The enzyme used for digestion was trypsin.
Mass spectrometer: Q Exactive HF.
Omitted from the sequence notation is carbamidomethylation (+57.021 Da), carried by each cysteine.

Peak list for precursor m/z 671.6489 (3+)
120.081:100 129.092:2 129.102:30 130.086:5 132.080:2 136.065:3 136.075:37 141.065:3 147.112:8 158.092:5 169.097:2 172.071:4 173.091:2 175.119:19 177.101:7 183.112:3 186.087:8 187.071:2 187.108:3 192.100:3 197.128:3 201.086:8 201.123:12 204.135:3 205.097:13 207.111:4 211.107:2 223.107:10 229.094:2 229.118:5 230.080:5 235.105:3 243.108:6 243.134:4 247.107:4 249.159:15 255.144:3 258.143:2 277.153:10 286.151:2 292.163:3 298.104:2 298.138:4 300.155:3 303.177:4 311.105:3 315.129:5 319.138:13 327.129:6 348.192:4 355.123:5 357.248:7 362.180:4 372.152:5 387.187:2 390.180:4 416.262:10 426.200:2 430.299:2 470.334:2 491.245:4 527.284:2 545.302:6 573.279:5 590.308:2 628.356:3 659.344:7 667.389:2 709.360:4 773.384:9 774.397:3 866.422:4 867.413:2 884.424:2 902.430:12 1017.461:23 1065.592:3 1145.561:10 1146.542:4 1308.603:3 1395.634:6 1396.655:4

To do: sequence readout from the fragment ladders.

For the precursor at m/z 671.6489 in charge state 3+, the neutral mass is 2011.925 Da.

y series | from C-terminus | start H2O + H+ (19.018):
y1 175.119: +156.101 = R
y2 303.177: +128.058 = Q
y3 416.262: +113.085 = L/I
y4 545.302: +129.040 = E
y5 659.344: +114.042 = N
y6 773.384: +114.040 = N
y7 902.430: +129.046 = E
y8 1017.461: +115.031 = D
y9 1145.561: +128.100 = K
From the end of the y ladder to the whole peptide (MH+): 867.37 = a gap of unknown composition

Starting from a proton (1.007), the b series reads from the N-terminus:
b2 205.097: +204.090 = a gap that may be F + G (this step gives no order)
b3 319.138: +114.041 = N
b4 390.180: +71.042 = A

Given the precursor mass, the b ion at 390.180 and the y ion at 1145.561 break bonds that are 478.20 apart: a gap of unknown composition

Putting the steps together: [gap 204.090]NA[gap 478.20]KDENNELQR. This is not a full sequence. I and L are not distinguished.

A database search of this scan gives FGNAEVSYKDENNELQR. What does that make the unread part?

204.090 = FG (calculated 204.090)
478.20 = EVSY (calculated 478.206)
Whole peptide: calculated 2011.924 Da, measured 2011.925.

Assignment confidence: 0.99
Explained peaks:
mz,ion
120.081,Imm-F
136.075,Imm-Y
158.092,y1-NH3
169.097,internal-VS-H2O
172.071,internal-GN
173.091,internal-AE-CO
175.119,y1
177.101,a2
186.087,internal-NA
187.108,internal-VS
201.086,internal-AE
201.123,internal-EV-CO
205.097,b2
211.107,internal-EV-H2O
229.094,internal-NN
229.118,internal-EV
243.108,internal-GNA
243.134,internal-EL
286.151,y2-NH3
292.163,internal-YK
300.155,internal-AEV
303.177,y2
315.129,internal-NAE
319.138,b3
362.180,a4
372.152,internal-GNAE
387.187,internal-AEVS
390.180,b4
416.262,y3
527.284,y4-H2O
545.302,y4
573.279,y9^2
659.344,y5
773.384,y6
884.424,y7-H2O
902.430,y7
1017.461,y8
1145.561,y9
1308.603,y10
1395.634,y11